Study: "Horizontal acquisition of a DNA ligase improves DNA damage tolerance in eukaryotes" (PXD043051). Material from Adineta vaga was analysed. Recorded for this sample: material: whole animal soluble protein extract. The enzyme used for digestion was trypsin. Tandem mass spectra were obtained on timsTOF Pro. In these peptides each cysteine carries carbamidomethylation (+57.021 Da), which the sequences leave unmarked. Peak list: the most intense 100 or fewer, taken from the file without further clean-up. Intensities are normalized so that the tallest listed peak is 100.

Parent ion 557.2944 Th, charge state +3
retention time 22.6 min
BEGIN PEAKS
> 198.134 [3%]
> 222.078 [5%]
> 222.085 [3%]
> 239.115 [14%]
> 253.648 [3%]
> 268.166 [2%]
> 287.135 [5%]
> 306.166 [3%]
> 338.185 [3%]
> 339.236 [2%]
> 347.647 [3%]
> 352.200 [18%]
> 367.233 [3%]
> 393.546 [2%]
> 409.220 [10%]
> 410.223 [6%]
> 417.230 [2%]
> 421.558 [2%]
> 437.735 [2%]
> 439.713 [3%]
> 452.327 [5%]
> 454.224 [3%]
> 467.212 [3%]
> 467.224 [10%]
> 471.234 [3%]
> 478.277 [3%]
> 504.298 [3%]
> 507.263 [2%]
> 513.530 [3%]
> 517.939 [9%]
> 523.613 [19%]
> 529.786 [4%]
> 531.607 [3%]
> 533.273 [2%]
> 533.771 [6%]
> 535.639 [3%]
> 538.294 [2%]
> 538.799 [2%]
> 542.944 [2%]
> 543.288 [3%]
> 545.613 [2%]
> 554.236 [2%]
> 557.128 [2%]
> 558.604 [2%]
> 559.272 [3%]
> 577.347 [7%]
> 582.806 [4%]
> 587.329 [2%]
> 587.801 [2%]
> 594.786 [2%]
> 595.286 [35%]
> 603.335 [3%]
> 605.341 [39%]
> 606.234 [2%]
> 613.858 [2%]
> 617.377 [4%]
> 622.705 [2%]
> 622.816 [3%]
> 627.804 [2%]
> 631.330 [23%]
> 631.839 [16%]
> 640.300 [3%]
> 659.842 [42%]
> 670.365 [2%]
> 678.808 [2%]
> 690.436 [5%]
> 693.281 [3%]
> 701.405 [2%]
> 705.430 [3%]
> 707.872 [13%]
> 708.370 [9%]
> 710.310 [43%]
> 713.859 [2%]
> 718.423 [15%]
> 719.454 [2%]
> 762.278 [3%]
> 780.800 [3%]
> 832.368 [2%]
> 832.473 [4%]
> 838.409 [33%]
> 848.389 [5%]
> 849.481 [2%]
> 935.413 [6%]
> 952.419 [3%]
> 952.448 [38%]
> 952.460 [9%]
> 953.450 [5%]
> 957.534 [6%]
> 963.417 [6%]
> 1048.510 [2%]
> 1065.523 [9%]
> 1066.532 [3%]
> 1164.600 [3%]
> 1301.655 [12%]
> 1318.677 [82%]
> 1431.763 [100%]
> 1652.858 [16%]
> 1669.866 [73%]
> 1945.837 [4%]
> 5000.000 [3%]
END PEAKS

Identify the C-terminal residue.
Arginine, R.

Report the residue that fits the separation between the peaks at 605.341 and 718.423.
The residue mass of leucine or isoleucine (L/I) is 113.084, which matches the gap of 113.082.

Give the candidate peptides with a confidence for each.
THLGPVINKDQYER
Assignment confidence: 0.99

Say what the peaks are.
* 239.115 = b2
* 268.166 = int. LGP
* 287.135 = y2-NH3
* 352.200 = b3
* 367.233 = int. LGPV
* 409.220 = b4
* 410.223 = b4 M+1
* 467.224 = y3
* 523.613 = y13+++
* 529.786 = b10-NH3++
* 533.273 = y8++
* 538.294 = b10++
* 538.799 = b10++ M+1
* 577.347 = a6
* 582.806 = y9++
* 587.329 = b6-H2O
* 595.286 = y4
* 605.341 = b6
* 622.816 = y10-NH3++
* 631.330 = y10++
* 659.842 = y11++
* 693.281 = y5-NH3
* 707.872 = y12-NH3++
* 708.370 = y12-NH3++ M+1
* 710.310 = y5
* 718.423 = b7
* 832.473 = b8
* 838.409 = y6
* 935.413 = y7-NH3
* 952.448 = y7
* 953.450 = y7 M+1
* 1048.510 = y8-NH3
* 1065.523 = y8
* 1066.532 = y8 M+1
* 1164.600 = y9
* 1301.655 = y11-NH3
* 1318.677 = y11
* 1431.763 = y12
* 1669.866 = p